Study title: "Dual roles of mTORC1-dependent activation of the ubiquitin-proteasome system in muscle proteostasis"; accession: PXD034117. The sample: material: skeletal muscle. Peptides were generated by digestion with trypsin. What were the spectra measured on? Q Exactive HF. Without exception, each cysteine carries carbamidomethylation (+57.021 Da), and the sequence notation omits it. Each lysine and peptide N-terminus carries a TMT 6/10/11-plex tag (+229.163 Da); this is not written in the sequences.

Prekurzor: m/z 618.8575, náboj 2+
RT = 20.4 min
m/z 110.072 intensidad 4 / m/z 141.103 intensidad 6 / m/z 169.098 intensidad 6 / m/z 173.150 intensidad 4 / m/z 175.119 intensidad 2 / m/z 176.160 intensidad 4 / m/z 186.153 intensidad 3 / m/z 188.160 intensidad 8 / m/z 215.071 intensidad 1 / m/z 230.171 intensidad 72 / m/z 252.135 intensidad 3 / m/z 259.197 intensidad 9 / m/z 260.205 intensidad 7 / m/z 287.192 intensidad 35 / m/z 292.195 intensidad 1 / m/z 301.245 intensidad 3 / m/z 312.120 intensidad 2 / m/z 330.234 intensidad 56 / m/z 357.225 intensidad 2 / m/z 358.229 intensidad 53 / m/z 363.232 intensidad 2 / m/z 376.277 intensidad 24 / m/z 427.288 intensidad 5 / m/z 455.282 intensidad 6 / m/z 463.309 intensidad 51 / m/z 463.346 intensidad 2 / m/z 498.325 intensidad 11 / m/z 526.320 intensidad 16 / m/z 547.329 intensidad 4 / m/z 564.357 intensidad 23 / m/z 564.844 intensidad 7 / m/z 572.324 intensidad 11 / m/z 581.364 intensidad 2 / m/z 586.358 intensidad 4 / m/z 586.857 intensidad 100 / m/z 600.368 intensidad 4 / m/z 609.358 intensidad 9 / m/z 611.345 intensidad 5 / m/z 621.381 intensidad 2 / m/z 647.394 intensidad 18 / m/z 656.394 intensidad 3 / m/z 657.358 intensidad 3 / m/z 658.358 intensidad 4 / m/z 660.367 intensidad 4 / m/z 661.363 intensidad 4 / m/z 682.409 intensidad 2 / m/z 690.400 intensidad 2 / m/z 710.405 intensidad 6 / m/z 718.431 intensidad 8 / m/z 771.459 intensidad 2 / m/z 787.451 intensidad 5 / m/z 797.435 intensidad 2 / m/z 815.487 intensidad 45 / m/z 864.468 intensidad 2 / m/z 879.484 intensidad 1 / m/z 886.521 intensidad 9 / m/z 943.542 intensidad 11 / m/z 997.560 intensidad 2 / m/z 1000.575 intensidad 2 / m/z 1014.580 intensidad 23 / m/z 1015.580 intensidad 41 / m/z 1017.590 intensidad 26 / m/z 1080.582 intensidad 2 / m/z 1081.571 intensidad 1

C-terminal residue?
Lysine, written K.

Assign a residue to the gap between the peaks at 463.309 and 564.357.
They sit 101.048 apart, and that matches threonine (T) (residue mass 101.048).

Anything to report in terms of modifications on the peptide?
Yes, it is modified: oxidation on M5.

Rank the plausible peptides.
GAPAM(ox)TSK (0.99)

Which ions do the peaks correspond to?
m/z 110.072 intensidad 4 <unknown> / m/z 141.103 intensidad 6 <unknown> / m/z 169.098 intensidad 6 <unknown> / m/z 173.150 intensidad 4 <unknown> / m/z 175.119 intensidad 2 <unknown> / m/z 176.160 intensidad 4 <unknown> / m/z 186.153 intensidad 3 <unknown> / m/z 188.160 intensidad 8 <unknown> / m/z 215.071 intensidad 1 <unknown> / m/z 230.171 intensidad 72 <cleaved tag> / m/z 252.135 intensidad 3 <unknown> / m/z 259.197 intensidad 9 <a1> / m/z 260.205 intensidad 7 <unknown> / m/z 287.192 intensidad 35 <b1> / m/z 292.195 intensidad 1 <unknown> / m/z 301.245 intensidad 3 <unknown> / m/z 312.120 intensidad 2 <unknown> / m/z 330.234 intensidad 56 <a2> / m/z 357.225 intensidad 2 <unknown> / m/z 358.229 intensidad 53 <b2> / m/z 363.232 intensidad 2 <unknown> / m/z 376.277 intensidad 24 <y1> / m/z 427.288 intensidad 5 <a3> / m/z 455.282 intensidad 6 <b3> / m/z 463.309 intensidad 51 <y2> / m/z 463.346 intensidad 2 <unknown> / m/z 498.325 intensidad 11 <a4> / m/z 526.320 intensidad 16 <b4> / m/z 547.329 intensidad 4 <y3-NH3> / m/z 564.357 intensidad 23 <y3> / m/z 564.844 intensidad 7 <unknown> / m/z 572.324 intensidad 11 <unknown> / m/z 581.364 intensidad 2 <unknown> / m/z 586.358 intensidad 4 <unknown> / m/z 586.857 intensidad 100 <parent-CH4SO(2+)> / m/z 600.368 intensidad 4 <unknown> / m/z 609.358 intensidad 9 <b5-CH4SO> / m/z 611.345 intensidad 5 <unknown> / m/z 621.381 intensidad 2 <unknown> / m/z 647.394 intensidad 18 <y4-CH4SO> / m/z 656.394 intensidad 3 <unknown> / m/z 657.358 intensidad 3 <unknown> / m/z 658.358 intensidad 4 <unknown> / m/z 660.367 intensidad 4 <unknown> / m/z 661.363 intensidad 4 <unknown> / m/z 682.409 intensidad 2 <unknown> / m/z 690.400 intensidad 2 <unknown> / m/z 710.405 intensidad 6 <b6-CH4SO> / m/z 718.431 intensidad 8 <y5-CH4SO> / m/z 771.459 intensidad 2 <unknown> / m/z 787.451 intensidad 5 <unknown> / m/z 797.435 intensidad 2 <b7-CH4SO> / m/z 815.487 intensidad 45 <y6-CH4SO> / m/z 864.468 intensidad 2 <unknown> / m/z 879.484 intensidad 1 <y6> / m/z 886.521 intensidad 9 <y7-CH4SO> / m/z 943.542 intensidad 11 <unknown> / m/z 997.560 intensidad 2 <unknown> / m/z 1000.575 intensidad 2 <unknown> / m/z 1014.580 intensidad 23 <unknown> / m/z 1015.580 intensidad 41 <unknown> / m/z 1017.590 intensidad 26 <unknown> / m/z 1080.582 intensidad 2 <unknown> / m/z 1081.571 intensidad 1 <unknown>

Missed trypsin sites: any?
None.

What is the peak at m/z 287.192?
That peak, m/z 287.192, is b1: the first residue (G), charge 1+.

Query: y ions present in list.
y1, y2, y3 and y6.

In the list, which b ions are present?
b1, b2, b3 and b4.